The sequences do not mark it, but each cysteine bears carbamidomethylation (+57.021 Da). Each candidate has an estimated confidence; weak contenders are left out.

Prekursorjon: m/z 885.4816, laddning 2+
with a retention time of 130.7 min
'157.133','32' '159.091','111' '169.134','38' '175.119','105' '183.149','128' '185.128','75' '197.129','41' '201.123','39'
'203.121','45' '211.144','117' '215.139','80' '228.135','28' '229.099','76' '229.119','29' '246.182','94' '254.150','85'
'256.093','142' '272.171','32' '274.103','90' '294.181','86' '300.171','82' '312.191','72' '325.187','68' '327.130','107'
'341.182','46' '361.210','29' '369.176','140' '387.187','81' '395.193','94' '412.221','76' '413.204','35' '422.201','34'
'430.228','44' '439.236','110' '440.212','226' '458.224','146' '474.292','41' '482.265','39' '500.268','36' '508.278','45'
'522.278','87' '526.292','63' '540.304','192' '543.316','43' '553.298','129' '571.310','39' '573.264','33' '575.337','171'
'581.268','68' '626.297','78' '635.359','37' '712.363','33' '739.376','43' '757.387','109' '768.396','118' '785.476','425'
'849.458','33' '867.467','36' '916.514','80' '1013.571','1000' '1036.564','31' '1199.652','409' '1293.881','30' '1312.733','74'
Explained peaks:
| m/z | ion |
|---|---|
| 246.182 | y2 |
| 361.210 | y3 |
| 474.292 | y4 |
| 575.337 | y5 |
| 785.476 | y7 |
| 916.514 | y8 |
| 1013.571 | y9 |
| 1199.652 | y10 |
| 1312.733 | y11 |
| 185.128 | b2 |
| 458.224 | b5 |
| 571.310 | b6 |
| 757.387 | b7 |
| 440.212 | b5-H2O |
| 553.298 | b6-H2O |
| 739.376 | b7-H2O |
| 157.133 | a2 |
| 430.228 | a5 |
| 543.316 | a6 |
| 183.149 | internal-PI-CO |
| 197.129 | internal-TL-H2O |
| 201.123 | internal-LD-CO |
| 211.144 | internal-PI |
| 215.139 | internal-TL |
| 229.099 | internal-PM |
| 229.119 | internal-LD |
| 256.093 | internal-DGT-H2O |
| 274.103 | internal-DGT |
| 294.181 | internal-PIT-H2O |
| 300.171 | internal-LW |
| 312.191 | internal-PIT |
| 387.187 | internal-DGTL |
| 439.236 | internal-PMPI |
| 540.304 | internal-PITLD |
| 159.091 | Imm-W |
Likeliest peptide: LADGTLWPMPITLDVK - 0.99
Chemical formula: C82H132N18O23S
Calculated mass: 1768.9433 Da
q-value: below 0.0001
Taxon: Ruegeria pomeroyi
Observed mass: 1768.949 Da

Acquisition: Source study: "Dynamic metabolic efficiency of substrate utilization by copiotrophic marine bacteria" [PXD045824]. The study's record names Alteromonas macleodii and Ruegeria pomeroyi DSS-3. The sample: strain: DSS-3; material: cells; medium: acetate. Proteolysis was carried out with trypsin. The measurements were made on Orbitrap Fusion.